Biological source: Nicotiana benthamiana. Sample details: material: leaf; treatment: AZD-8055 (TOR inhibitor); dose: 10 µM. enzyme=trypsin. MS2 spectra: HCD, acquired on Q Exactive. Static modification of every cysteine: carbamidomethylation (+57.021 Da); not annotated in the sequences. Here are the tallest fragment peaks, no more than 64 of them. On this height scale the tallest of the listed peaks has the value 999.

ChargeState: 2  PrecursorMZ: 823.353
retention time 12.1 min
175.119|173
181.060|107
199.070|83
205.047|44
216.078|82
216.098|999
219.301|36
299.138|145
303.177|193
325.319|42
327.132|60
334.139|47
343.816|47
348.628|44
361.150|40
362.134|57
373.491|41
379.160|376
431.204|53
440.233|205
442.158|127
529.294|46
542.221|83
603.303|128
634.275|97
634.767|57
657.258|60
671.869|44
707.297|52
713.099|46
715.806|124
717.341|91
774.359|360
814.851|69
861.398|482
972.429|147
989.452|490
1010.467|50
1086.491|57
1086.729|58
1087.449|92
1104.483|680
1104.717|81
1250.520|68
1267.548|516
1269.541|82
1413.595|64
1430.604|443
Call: SQYYDQSGNYHQR
Probability correct: 99%
Modifications: none
Calculated monoisotopic mass: 1644.6917 Da
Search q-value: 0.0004
Measured neutral mass: 1644.691 Da
Order taken from the database: S1-Q2
Labelled peaks:
175.119|173 "y1"
181.060|107 "?"
199.070|83 "b2-NH3"
205.047|44 "?"
216.078|82 "?"
216.098|999 "b2"
219.301|36 "?"
299.138|145 "internal-YY-CO"
303.177|193 "y2"
325.319|42 "?"
327.132|60 "internal-YY"
334.139|47 "?"
343.816|47 "?"
348.628|44 "?"
361.150|40 "b3-H2O"
362.134|57 "b3-NH3"
373.491|41 "?"
379.160|376 "b3"
431.204|53 "y7++"
440.233|205 "y3"
442.158|127 "internal-YYD"
529.294|46 "?"
542.221|83 "b4"
603.303|128 "y4"
634.275|97 "y10++"
634.767|57 "?"
657.258|60 "b5"
671.869|44 "?"
707.297|52 "y11-NH3++"
713.099|46 "?"
715.806|124 "y11++"
717.341|91 "y5"
774.359|360 "y6"
814.851|69 "?"
861.398|482 "y7"
972.429|147 "y8-NH3"
989.452|490 "y8"
1010.467|50 "?"
1086.491|57 "?"
1086.729|58 "?"
1087.449|92 "y9-NH3"
1104.483|680 "y9"
1104.717|81 "?"
1250.520|68 "y10-NH3"
1267.548|516 "y10"
1269.541|82 "?"
1413.595|64 "y11-NH3"
1430.604|443 "y11"